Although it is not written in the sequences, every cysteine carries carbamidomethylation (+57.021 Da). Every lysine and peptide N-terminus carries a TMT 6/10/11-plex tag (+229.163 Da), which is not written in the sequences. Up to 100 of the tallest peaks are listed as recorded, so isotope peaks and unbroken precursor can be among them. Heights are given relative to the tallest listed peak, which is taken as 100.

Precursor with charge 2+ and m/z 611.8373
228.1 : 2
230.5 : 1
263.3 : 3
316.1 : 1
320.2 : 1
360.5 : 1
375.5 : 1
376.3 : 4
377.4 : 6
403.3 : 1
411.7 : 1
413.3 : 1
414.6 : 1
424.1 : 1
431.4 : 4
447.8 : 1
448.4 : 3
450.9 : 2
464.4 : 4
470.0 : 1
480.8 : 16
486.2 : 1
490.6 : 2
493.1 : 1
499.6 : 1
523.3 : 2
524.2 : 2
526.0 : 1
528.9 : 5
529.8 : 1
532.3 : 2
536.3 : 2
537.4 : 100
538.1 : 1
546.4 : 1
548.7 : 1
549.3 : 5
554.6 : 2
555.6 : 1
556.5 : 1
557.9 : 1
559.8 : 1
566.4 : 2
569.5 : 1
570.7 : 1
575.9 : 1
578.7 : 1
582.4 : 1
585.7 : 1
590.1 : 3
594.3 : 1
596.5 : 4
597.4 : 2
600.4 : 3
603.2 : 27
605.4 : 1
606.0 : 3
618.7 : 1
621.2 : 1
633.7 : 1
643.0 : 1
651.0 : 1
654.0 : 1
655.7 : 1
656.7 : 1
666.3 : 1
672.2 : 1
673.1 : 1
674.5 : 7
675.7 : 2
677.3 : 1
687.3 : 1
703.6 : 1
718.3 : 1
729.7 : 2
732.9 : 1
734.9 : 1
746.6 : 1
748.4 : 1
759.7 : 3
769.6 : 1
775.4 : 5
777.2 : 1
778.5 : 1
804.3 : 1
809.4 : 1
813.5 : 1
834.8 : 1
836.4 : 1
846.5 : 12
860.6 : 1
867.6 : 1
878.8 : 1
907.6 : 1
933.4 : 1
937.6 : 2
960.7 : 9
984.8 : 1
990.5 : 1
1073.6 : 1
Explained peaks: y2 +LM = 263.3; y4 +AN = 448.4; y5 +T = 549.3; b2 +FS = 464.4; b4 +PL = 674.5; b5 +T = 775.4; b7 +AN = 960.7; y4-NH3 = 431.4; y5-NH3 = 532.3; y8 or b6 = 846.5; precursor-H2O^2 = 603.2
Match: FSPLTANLM
Match probability: 98%
Explained intensity: 26%
Backbone bonds with an ion: 4 of 8
Protein: ATP synthase peripheral stalk subunit OSCP, mitochondrial (Atp5po, Q9DB20)
Protein positions: 101-109
Observed mass: 1221.660 Da

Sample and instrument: The sample was taken from Mus musculus. Conditions of this sample: strain: Diversity Outbred; material: heart; mixed in run: 10 mice of ages 6, 12 and 18 months, both sexes. Enzymatic digestion was performed using trypsin. Fragmentation by CID; spectra measured on Orbitrap Fusion. Low-resolution MS/MS; allow 0.5 m/z on fragment masses.